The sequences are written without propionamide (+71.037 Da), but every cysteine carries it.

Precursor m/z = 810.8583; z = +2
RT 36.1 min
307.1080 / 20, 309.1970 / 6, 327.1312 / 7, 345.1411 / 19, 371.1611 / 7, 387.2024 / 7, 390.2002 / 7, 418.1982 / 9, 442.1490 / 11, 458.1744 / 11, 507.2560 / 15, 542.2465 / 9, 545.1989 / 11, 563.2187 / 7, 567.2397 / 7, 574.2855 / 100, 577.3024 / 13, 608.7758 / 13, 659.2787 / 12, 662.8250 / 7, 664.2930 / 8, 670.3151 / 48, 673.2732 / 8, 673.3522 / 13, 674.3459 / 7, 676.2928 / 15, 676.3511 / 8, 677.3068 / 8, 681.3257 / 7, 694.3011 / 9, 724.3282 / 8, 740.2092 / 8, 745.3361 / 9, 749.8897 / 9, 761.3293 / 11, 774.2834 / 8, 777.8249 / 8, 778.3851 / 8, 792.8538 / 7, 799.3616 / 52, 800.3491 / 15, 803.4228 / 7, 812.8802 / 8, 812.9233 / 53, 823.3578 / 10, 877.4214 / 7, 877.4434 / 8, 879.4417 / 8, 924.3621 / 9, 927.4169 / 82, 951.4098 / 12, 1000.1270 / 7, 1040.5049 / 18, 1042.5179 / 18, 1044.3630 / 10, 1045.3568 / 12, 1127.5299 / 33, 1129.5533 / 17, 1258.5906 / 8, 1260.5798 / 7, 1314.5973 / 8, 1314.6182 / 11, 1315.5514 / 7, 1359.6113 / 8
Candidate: SSSTMSLQEYSTSGR
Posterior probability: 99%
Alternatives: nothing close
PTMs: none; Formula: C64H105N19O28S; Bond coverage: 8 of 14; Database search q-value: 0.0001; Taxon: Homo sapiens; Residues whose order the peaks leave open: S11-R15
Marked peaks: 345.1411 -> b4-H2O | 507.2560 -> y5 | 563.2187 -> b6-H2O | 670.3151 -> y6 | 676.2928 -> b7-H2O | 694.3011 -> b7 | 799.3616 -> y7 | 927.4169 -> y8 | 951.4098 -> b9 | 1040.5049 -> y9 | 1127.5299 -> y10 | 1258.5906 -> y11 | 1359.6113 -> y12

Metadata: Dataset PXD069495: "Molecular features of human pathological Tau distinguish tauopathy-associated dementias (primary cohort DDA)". Organism of origin: Homo sapiens. Sample conditions: material: cerebral cortex; clinical group: chronic traumatic encephalopathy; extract: sarkosyl-insoluble fraction. The enzyme used for digestion was trypsin. The experiment used timsTOF Pro as its mass spectrometer.